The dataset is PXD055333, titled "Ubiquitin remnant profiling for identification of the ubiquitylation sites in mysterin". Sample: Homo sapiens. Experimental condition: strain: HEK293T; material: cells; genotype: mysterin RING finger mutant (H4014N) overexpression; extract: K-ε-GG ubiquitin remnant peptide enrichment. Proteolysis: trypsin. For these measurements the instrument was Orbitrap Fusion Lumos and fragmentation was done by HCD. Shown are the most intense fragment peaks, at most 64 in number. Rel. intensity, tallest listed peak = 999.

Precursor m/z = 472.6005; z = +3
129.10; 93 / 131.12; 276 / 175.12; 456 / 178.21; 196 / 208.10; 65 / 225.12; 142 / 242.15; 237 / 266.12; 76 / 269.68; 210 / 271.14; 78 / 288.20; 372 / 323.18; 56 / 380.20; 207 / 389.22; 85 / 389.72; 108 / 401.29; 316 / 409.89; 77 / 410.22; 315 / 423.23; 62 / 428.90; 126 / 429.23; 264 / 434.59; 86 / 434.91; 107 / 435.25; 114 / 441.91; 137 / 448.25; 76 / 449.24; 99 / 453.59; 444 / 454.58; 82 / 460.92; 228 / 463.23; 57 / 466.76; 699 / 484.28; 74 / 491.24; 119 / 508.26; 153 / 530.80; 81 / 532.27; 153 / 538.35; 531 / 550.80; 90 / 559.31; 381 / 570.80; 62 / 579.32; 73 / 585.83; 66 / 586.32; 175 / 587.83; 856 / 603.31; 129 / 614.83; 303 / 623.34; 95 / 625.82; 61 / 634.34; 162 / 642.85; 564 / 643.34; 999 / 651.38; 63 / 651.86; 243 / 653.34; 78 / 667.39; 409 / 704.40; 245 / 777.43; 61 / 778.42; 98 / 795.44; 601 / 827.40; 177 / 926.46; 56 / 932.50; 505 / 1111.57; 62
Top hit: IQK[GG]HQEHILR [very strong, 99%]
Calculated monoisotopic mass: 1414.7793 Da
Cleavages seen: 8 of 9
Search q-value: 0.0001
Protein match: Transcription intermediary factor 1-beta (TRIM28, Q13263)
Location: 338-347
Organism: Homo sapiens
Peak annotations:
y1	175.12
b2-NH3	225.12
b2	242.15
HQ internal	266.12
y4²⁺	269.68
y2	288.20
K[GG]H internal	380.20
y6-H2O²⁺	389.22
y6-NH3²⁺	389.72
y3	401.29
y7²⁺	466.76
b3	484.28
b7²⁺	508.26
y4	538.35
y8²⁺	587.83
y9-H2O²⁺	642.85
y9-NH3²⁺	643.34
y5	667.39
y6-H2O	777.43
y6-NH3	778.42
y6	795.44
y7	932.50